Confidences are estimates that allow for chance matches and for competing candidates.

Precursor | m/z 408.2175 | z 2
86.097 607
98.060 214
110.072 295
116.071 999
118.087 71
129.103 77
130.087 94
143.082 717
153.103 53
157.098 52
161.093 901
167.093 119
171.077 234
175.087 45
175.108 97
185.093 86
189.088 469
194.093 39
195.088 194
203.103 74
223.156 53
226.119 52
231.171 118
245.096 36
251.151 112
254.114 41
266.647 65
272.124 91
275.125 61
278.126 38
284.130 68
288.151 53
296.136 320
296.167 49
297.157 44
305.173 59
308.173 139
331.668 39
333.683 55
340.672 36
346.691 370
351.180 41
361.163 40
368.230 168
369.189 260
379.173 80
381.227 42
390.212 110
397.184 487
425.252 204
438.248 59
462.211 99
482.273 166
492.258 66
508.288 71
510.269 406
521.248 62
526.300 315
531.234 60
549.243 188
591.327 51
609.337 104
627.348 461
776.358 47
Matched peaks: immonium L/I 86.097, immonium H 110.072, y1 118.087, a2 161.093, b2-H2O 171.077, b2 189.088, y2 231.171, b3-H2O 272.124, internal-TGH-H2O 278.126, b6-H2O^2+ 284.130, internal-TGH 296.136, y6-H2O^2+ 305.173, internal-GHL 308.173, b7-H2O^2+ 340.672, y3 368.230, internal-TTGH 397.184, y4 425.252, y5-H2O 508.288, y5 526.300, y6-H2O 609.337, y6 627.348
Best hit: STTTGHLV (very strong)
PTMs: none; Elemental formula: C34H58N10O13; Matched intensity: 48%; Bond coverage: 6 of 7; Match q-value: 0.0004; Source protein: Elongation factor 1-alpha (eef1a1l3, Q7ZWA1); Protein's organism: Danio rerio; Termini: one end was not made by the enzyme; Order not fixed by the main ion series: S1-T2

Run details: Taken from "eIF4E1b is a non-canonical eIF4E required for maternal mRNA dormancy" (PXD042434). Derived from Danio rerio. Proteolytic enzyme: trypsin. The technique used to fragment the peptides was HCD.